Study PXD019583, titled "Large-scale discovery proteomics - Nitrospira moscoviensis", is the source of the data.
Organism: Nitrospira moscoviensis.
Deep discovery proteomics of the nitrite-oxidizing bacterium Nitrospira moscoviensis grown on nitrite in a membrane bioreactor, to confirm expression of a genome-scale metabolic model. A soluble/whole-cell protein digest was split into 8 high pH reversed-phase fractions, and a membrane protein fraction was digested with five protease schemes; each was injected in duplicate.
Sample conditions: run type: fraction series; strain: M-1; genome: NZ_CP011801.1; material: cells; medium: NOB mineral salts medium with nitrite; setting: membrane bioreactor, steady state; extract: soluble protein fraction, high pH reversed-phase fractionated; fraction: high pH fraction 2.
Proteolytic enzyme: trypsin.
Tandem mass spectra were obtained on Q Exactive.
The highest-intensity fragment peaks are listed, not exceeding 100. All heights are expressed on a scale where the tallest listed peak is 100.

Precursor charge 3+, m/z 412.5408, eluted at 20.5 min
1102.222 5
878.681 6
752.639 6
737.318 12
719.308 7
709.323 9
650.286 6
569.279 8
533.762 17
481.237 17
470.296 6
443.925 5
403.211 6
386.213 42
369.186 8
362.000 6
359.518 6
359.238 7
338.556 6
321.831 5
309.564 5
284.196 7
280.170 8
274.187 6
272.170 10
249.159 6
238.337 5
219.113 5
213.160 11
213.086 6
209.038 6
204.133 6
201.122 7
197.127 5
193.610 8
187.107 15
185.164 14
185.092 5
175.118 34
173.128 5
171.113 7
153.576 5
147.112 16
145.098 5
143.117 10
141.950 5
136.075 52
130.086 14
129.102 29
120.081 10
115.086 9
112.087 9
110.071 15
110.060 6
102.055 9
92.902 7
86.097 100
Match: TDRYGGSIPNR (prob. 90%)
Modified residues: none
Calculated monoisotopic mass: 1234.6054 Da
Bonds covered: 4 of 10
Species: Nitrospira moscoviensis
Peak assignments:
m/z 86.097: Imm-L/I
m/z 136.075: Imm-Y
m/z 386.213: y3
m/z 175.118: y1
m/z 737.318: b7
m/z 112.087: Imm-R-NH3
m/z 709.323: a7
m/z 369.186: y3-NH3
m/z 193.610: y3^2+
m/z 201.122: int. SI
m/z 719.308: b7-H2O
m/z 650.286: b6
m/z 173.128: int. SI-CO